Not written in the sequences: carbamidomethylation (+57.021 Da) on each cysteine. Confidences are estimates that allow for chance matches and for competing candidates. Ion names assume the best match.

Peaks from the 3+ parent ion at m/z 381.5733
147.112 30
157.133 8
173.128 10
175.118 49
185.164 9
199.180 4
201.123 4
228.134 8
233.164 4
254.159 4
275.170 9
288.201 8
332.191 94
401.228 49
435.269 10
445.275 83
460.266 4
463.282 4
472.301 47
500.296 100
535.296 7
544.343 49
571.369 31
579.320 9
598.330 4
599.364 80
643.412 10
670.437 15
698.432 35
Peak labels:
- y1, 147.112
- y3, 275.170
- y4, 332.191
- y5, 445.275
- y6, 544.343
- y7, 643.412
- b2, 254.159
- b3, 401.228
- b4, 500.296
- b5, 599.364
- b6, 698.432
- b9++, 463.282
- y2-NH3, 201.123
- a4, 472.301
- a5, 571.369
- a6, 670.437
- int(LGG), 228.134
Ranked matches:
  RPFVVVLGGAK 0.99
Molecular formula: C54H91N15O12
Theoretical neutral mass: 1141.6972 Da
Cleavages seen: 9 of 10
Observed mass: 1141.698 Da

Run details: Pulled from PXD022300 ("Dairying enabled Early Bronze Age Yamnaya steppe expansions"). Calculus decalcified in EDTA; proteins digested with trypsin by filter-aided sample preparation or SP3; C18 StageTip cleanup; nanoLC-MS/MS on a C18 HSS T3 column, data-dependent HCD on a Q Exactive HF or a Q Exactive. The sample: organism: Homo sapiens; material: dental calculus (ancient). Protease: trypsin. Spectra from Q Exactive HF.